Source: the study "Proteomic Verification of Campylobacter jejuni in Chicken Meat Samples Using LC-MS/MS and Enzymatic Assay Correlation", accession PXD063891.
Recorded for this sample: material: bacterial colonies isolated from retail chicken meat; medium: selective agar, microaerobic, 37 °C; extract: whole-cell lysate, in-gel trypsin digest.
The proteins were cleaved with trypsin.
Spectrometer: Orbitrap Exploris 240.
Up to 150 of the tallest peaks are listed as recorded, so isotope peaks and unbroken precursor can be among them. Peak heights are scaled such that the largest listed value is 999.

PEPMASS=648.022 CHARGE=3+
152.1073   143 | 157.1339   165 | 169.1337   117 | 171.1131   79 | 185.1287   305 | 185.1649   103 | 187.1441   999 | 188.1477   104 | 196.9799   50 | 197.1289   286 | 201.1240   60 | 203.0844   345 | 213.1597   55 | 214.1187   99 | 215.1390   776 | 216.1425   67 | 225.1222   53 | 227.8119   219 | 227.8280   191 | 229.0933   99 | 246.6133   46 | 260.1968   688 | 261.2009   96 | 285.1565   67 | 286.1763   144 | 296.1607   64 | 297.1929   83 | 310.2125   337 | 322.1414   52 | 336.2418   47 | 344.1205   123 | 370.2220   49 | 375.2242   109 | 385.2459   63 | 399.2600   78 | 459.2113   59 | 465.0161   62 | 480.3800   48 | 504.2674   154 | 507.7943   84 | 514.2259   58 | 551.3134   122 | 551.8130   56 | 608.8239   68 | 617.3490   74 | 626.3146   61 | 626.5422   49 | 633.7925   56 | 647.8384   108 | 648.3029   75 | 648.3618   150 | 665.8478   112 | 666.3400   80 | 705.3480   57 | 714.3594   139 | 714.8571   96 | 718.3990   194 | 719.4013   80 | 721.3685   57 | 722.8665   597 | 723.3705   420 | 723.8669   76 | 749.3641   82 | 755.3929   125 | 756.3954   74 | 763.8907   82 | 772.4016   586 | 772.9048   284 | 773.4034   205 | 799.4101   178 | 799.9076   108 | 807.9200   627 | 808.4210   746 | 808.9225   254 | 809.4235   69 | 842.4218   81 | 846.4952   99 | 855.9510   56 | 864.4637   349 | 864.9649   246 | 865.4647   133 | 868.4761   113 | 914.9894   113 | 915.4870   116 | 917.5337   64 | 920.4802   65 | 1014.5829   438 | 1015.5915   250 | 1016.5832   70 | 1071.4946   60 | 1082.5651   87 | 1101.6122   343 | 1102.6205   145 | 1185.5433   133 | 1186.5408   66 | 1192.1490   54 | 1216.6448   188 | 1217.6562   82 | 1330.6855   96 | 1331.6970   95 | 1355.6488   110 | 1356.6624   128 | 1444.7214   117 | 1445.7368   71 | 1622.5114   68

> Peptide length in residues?
It contains 18 residues.

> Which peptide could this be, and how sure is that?
LTIAVNNDSPAKTIEDLK
Estimated confidence: 99%

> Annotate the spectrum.
a2 (187.1441), b2 (215.1390), y15++ M+1 (808.4210), y2 (260.1968), y15++ (807.9200), y13++ (722.8665), y14++ (772.4016), y9 (1014.5829), y13++ M+1 (723.3705), y16++ (864.4637), y10 (1101.6122), b3-H2O (310.2125), internal-IA (185.1287), b2-H2O (197.1289), y14++ M+1 (772.9048), y15++ M+2 (808.9225), y9 M+1 (1015.5915), y16++ M+1 (864.9649), y14++ M+2 (773.4034), y6 (718.3990), y11 (1216.6448), y15-NH3++ (799.4101), internal-IA-CO (157.1339), y4 (504.2674), y10 M+1 (1102.6205), internal-TIA (286.1763), y13-NH3++ (714.3594), y16++ M+2 (865.4647), internal-NND (344.1205), y10++ (551.3134), y13 (1444.7214), y17++ M+1 (915.4870), y17++ (914.9894), y12++ (665.8478), y3 (375.2242), y15-NH3++ M+1 (799.9076), a2 M+1 (188.1477), internal-NN (229.0933), internal-VN (214.1187), y7 (846.4952), y2 M+1 (261.2009), y13-NH3++ M+1 (714.8571), y12 (1330.6855), y12 M+1 (1331.6970), y9++ (507.7943), internal-PAK (297.1929), y14-NH3++ (763.8907), y11 M+1 (1217.6562), y6 M+1 (719.4013), internal-AV (171.1131), b4 (399.2600), y13++ M+2 (723.8669), y5 (617.3490), y13 M+1 (1445.7368), y15++ M+3 (809.4235), y11++ (608.8239), b2 M+1 (216.1425), internal-AVN (285.1565), y8 (917.5337), internal-TIAV (385.2459), internal-TIED (459.2113), y10++ M+1 (551.8130), y16-NH3++ (855.9510)

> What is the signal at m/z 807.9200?
The m/z 807.9200 peak is y15++, meaning the last 15 residues (AVNNDSPAKTIEDLK), charge 2+.